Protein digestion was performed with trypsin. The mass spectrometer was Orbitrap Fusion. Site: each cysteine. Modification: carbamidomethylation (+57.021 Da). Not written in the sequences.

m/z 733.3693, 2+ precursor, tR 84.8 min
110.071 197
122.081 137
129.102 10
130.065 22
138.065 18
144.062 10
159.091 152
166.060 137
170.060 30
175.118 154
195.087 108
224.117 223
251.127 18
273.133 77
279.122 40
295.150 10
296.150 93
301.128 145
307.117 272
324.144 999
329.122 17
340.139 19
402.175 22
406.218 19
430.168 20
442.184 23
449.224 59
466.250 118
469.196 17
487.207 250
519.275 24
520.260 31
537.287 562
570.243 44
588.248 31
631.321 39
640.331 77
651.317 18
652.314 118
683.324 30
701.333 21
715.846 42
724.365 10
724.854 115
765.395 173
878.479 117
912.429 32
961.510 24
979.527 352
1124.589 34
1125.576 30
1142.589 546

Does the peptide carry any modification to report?
No, none to report.

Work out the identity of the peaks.
y1 +R 175.118
y4 +PGH 466.250
y5 +A 537.287
y6 +D 652.314
y7 +I 765.395
y8 +I 878.479
y9 +T 979.527
y10 +Y 1142.589
y11++ +H 640.331
b2 +WH 324.144
b3 +Y 487.207
b4 +T 588.248
b5 +I 701.333
y2-NH3 295.150
y4-NH3 449.224
y5-NH3 520.260
y9-H2O 961.510
y10-H2O 1124.589
y11-H2O++ 631.321
b3-H2O 469.196
b4-H2O 570.243
b5-H2O 683.324
a2 296.150
prec-H2O++ 724.365
prec-NH3++ 724.854
int GH 195.087
int HY-CO 273.133
int HY 301.128
int HYT 402.175
H immonium 110.071
W immonium 159.091

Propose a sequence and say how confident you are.
WHYTIIDAPGHR
Match probability: 99%
Could also be: none

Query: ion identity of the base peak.
m/z 324.144: b2, the first 2 residues (WH), charge 1+.